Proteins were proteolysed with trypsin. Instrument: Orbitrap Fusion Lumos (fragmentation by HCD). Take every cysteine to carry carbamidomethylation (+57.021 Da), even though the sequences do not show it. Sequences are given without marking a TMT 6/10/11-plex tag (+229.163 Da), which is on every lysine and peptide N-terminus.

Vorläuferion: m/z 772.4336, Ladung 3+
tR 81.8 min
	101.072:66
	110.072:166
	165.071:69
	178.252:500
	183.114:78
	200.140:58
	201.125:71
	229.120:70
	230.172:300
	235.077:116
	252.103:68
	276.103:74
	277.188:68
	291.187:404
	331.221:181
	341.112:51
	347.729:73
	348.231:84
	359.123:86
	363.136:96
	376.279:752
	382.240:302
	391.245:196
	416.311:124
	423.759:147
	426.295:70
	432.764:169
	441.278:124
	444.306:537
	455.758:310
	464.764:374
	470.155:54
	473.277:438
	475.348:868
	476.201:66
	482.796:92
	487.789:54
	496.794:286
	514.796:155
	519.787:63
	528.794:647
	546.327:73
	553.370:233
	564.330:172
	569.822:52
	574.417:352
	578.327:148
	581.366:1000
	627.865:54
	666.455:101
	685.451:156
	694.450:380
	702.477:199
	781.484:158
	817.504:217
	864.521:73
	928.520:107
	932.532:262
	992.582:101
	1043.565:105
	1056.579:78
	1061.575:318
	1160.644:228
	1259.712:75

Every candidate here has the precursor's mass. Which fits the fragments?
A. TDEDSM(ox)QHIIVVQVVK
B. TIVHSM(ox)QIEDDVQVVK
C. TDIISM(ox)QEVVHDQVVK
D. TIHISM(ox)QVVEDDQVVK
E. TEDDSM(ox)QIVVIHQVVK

Answer: D (TIHISM(ox)QVVEDDQVVK).

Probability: 99%
What each peak is:
- 376.28: y1
- 475.35: y2
- 574.42: y3
- 702.48: y4
- 817.50: y5
- 932.53: y6
- 1061.58: y7
- 1160.64: y8
- 1259.71: y9
- 331.22: b1
- 444.31: b2
- 581.37: b3
- 291.19: b3++
- 694.45: b4
- 347.73: b4++
- 781.48: b5
- 391.25: b5++
- 928.52: b6
- 464.76: b6++
- 1056.58: b7
- 528.79: b7++
- 578.33: b8++
- 627.87: b9++
- 685.45: y4-NH3
- 1043.57: y7-H2O
- 426.30: b2-H2O
- 382.24: b5-H2O++
- 864.52: b6-CH4SO
- 455.76: b6-H2O++
- 992.58: b7-CH4SO
- 519.79: b7-H2O++
- 416.31: a2
- 553.37: a3
- 666.46: a4
- 183.11: int(IS-H2O)
- 201.13: int(IS)
- 229.12: int(VE)
- 235.08: int(SM(ox))
- 276.10: int(M(ox)Q)
- 359.12: int(DDQ)
- 363.14: int(SM(ox)Q)
- 101.07: imm Q
- 110.07: imm H
- 230.17: intact tag